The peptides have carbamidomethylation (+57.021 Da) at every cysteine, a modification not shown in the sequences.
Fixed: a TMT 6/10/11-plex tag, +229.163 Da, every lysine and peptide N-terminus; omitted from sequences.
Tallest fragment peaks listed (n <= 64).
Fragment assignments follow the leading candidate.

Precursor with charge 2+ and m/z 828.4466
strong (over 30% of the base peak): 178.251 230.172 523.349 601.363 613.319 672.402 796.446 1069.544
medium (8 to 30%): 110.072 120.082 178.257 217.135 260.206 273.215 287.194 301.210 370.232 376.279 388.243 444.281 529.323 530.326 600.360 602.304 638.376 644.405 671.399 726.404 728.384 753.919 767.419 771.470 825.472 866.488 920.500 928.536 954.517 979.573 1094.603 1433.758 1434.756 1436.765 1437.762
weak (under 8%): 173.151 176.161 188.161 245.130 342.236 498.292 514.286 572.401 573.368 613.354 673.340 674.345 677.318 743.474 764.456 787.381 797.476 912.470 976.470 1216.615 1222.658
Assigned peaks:
| m/z | ion |
|---|---|
| 120.082 | imm. F |
| 230.172 | cleaved tag |
| 287.194 | b1 |
| 370.232 | b2-CH4SO |
| 376.279 | y1 |
| 498.292 | b3-CH4SO |
| 523.349 | y2 |
| 613.319 | b4-CH4SO |
| 638.376 | y3 |
| 677.318 | b4 |
| 726.404 | b5-CH4SO |
| 767.419 | y4 |
| 796.446 | precursor-CH4SO++ |
| 825.472 | b6-CH4SO |
| 866.488 | y5 |
| 954.517 | b7-CH4SO |
| 979.573 | y6 |
| 1069.544 | b8-CH4SO |
| 1094.603 | y7 |
| 1216.615 | b9-CH4SO |
| 1222.658 | y8 |
Best match: GM[+15.9949]QDLVEDFK (99%)
Modifications: oxidation on M2
Formula: C67[13C]8H120N14[15N]2O23S
Calculated monoisotopic mass: 1654.8642 Da
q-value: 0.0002
Organism: Homo sapiens
Precursor neutral mass: 1654.879 Da

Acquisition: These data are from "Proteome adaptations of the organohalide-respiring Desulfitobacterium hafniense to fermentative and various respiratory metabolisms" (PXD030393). The sample derives from Desulfitobacterium hafniense DCB-2. Sample details: strain: DCB-2; material: cells; extract: OFF-Gel peptide fraction; fraction: 01. The digestion used trypsin. The peptide ions were fragmented by HCD; the mass spectrometer was Orbitrap Fusion Lumos.